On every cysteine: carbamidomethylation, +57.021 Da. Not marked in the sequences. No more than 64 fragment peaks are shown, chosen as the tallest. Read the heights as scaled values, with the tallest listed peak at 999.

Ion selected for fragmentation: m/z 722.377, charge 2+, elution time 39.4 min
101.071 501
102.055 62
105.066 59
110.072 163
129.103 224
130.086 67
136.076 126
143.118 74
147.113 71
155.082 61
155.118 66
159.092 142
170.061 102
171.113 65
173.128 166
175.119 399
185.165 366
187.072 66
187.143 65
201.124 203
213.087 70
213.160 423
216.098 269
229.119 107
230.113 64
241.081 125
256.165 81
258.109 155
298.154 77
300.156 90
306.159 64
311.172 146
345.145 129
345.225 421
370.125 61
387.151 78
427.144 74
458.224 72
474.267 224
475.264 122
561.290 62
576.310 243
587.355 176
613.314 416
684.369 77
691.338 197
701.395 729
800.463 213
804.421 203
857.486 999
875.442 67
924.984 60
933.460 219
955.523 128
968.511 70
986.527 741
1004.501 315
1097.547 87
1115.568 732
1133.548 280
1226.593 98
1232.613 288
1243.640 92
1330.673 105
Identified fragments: 175.12 = y1 +R, 345.23 = y3 +GI, 474.27 = y4 +E, 587.36 = y5 +L, 701.40 = y6 +N, 800.46 = y7 +V, 857.49 = y8 +G, 986.53 = y9 +E, 1115.57 = y10 +E, 1243.64 = y11 +Q, 1330.67 = y12 +S, 201.12 = b2 +LS, 458.22 = b4 +QE, 684.37 = y6-NH3, 968.51 = y9-H2O, 1226.59 = y11-NH3, 613.31 = y11-H2O 2+, 311.17 = b3-H2O, 173.13 = a2, 143.12 = GI-CO internal, 171.11 = GI internal, 187.07 = EG internal, 216.10 = SQ internal, 230.11 = QE-CO internal, 258.11 = QE internal, 300.16 = LEG internal, 387.15 = QEE internal, 101.07 = imm(Q), 102.06 = imm(E)
Sequence: LSQEEGVNLEGIR
Match confidence: 0.99
Close rivals: nothing close
PTMs: none | Elemental formula: C60H102N18O23 | Species: Frankia alni | Measured neutral mass: 1442.739 Da

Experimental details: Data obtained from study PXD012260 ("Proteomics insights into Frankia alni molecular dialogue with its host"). The sample material stems from Frankia alni ACN14a. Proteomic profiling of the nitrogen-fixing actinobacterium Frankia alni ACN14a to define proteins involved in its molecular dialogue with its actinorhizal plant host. Experimental condition: strain: ACN14a. The protease used was trypsin. The spectra were recorded on Q Exactive.